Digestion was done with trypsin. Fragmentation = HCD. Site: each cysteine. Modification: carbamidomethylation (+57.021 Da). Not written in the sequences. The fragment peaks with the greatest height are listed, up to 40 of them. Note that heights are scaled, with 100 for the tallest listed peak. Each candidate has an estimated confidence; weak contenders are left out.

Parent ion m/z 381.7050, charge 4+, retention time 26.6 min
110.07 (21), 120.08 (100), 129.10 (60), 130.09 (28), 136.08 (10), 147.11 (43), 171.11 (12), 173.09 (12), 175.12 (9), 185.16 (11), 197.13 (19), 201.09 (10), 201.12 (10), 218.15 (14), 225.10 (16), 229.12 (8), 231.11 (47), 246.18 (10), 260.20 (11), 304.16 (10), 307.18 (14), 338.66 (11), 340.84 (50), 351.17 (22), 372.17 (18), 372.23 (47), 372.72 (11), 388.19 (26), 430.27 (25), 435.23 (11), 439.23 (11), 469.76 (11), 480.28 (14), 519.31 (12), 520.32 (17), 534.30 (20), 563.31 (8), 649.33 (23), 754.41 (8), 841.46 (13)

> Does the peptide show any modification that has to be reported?
Modifications to report: none.

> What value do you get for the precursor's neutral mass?
Using (m/z − 1.00728) × 4, the mass is 1522.791 Da.

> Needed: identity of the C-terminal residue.
K, that is, lysine.

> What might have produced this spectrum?
FSHITPSTQQHLK (very high)

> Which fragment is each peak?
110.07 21 imm. H
120.08 100 imm. F
129.10 60 y1-H2O
130.09 28 y1-NH3
136.08 10 ?
147.11 43 y1
171.11 12 ?
173.09 12 ?
175.12 9 ?
185.16 11 ?
197.13 19 ?
201.09 10 ?
201.12 10 ?
218.15 14 ?
225.10 16 ?
229.12 8 ?
231.11 47 ?
246.18 10 ?
260.20 11 y2
304.16 10 ?
307.18 14 ?
338.66 11 ?
340.84 50 ?
351.17 22 ?
372.17 18 b3
372.23 47 ?
372.72 11 ?
388.19 26 ?
430.27 25 ?
435.23 11 ?
439.23 11 SHIT internal
469.76 11 y8^2
480.28 14 ?
519.31 12 ?
520.32 17 ?
534.30 20 ?
563.31 8 ?
649.33 23 ?
754.41 8 y6
841.46 13 y7

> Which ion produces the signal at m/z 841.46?
The ion y7 gives the peak at m/z 841.46; it corresponds to the last 7 residues (STQQHLK), charge 1+.